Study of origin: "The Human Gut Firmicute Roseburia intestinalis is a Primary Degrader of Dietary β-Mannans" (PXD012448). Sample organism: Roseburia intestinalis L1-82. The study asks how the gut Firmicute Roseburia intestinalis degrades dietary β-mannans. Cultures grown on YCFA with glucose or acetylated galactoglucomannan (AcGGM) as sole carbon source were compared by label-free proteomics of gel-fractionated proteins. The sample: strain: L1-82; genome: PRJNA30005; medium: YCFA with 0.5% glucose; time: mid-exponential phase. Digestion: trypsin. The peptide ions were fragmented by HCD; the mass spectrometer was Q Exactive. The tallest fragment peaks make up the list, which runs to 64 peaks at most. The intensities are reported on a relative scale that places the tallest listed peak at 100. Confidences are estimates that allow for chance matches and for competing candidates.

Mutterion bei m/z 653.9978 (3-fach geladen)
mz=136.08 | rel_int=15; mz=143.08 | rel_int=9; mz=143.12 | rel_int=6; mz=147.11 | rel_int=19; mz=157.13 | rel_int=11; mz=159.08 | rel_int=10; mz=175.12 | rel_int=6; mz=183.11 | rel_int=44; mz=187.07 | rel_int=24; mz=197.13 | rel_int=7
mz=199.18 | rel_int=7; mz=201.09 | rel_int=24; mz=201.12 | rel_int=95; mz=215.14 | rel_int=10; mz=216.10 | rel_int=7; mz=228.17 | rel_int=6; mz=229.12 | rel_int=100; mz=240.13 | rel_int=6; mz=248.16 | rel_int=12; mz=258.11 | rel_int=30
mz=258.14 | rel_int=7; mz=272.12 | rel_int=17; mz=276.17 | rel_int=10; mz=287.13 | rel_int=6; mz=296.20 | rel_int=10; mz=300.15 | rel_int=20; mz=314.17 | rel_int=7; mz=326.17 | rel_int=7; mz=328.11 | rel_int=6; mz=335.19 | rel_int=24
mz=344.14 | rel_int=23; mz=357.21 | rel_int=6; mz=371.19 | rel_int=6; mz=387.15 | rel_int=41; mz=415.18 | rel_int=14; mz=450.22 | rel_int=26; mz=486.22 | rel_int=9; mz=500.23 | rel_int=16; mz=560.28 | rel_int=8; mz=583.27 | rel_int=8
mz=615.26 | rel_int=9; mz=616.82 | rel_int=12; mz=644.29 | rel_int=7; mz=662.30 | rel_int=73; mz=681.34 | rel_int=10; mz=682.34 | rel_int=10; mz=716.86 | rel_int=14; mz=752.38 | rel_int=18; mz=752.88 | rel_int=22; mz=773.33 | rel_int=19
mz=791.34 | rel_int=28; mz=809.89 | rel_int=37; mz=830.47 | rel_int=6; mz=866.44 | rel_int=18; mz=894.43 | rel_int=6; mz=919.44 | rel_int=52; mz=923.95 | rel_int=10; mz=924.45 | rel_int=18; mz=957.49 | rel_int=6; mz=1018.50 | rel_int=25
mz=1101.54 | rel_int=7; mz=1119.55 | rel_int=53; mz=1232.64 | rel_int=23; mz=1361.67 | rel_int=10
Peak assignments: 147.11: y1 | 248.16: y2 | 335.19: y3 | 450.22: y4 | 662.30: y6 | 791.34: y7 | 919.44: y8 | 1018.50: y9 | 1119.55: y10 | 560.28: y10 2+ | 1232.64: y11 | 616.82: y11 2+ | 1361.67: y12 | 681.34: y12 2+ | 716.86: y13 2+ | 752.38: y14 2+ | 809.89: y15 2+ | 866.44: y16 2+ | 923.95: y17 2+ | 229.12: b2 | 644.29: y6-H2O | 773.33: y7-H2O | 1101.54: y10-H2O | 201.12: a2 | 143.08: internal AA | 159.08: internal DA-CO | 187.07: internal DA | 197.13: internal IT-H2O | 201.09: internal AE | 215.14: internal IT | 228.17: internal VK | 240.13: internal KE-H2O | 258.11: internal DAA | 258.14: internal KE | 272.12: internal AAE | 300.15: internal IDA | 314.17: internal AEI | 328.11: internal PDD | 344.14: internal DID | 357.21: internal VKE | 371.19: internal IDAA | 387.15: internal DAAE | 415.18: internal DIDA | 752.88: y14 2+ isotope | 924.45: y17 2+ isotope
First choice: LDIDAAEITVKEPDDSTK
Chance of being right: 99%
Modified residues: none | Calculated monoisotopic mass: 1958.9684 Da | Error: +1.6 ppm | Explained intensity: 84% | Cleavages seen: 16 of 17 | Source protein: DUF4097 domain-containing protein (RIL182_01086, C7G6H4) | Protein's organism: Roseburia intestinalis | Precursor neutral mass: 1958.972 Da | Stretches of unproven order: P13-D14